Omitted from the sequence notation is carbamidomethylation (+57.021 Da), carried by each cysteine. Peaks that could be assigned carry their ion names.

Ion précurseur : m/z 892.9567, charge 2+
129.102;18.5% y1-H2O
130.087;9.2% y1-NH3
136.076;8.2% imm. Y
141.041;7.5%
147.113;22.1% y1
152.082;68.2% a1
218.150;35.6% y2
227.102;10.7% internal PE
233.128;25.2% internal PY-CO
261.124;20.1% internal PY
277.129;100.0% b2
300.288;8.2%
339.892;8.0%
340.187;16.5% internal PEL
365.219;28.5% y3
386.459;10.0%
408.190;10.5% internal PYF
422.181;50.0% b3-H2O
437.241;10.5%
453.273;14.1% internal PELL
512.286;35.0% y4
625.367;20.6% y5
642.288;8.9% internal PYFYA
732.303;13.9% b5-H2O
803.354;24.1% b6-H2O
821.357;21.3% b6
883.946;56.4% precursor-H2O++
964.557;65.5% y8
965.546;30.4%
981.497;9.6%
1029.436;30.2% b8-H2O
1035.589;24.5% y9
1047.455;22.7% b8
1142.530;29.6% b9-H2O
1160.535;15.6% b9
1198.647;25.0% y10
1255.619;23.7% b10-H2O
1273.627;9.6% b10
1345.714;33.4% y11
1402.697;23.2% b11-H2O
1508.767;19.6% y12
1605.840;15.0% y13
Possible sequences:
  [Acetyl]-HPYFYAPELLFFAK (prob. 50%)
Precursor neutral mass: 1783.899 Da

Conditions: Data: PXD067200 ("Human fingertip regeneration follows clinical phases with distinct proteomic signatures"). The sample was taken from Homo sapiens. The sample: material: wound fluid; clinical group: fingertip amputation wound; treatment: silicone finger cap. Protease for the digest: trypsin. Data were collected on Q Exactive HF.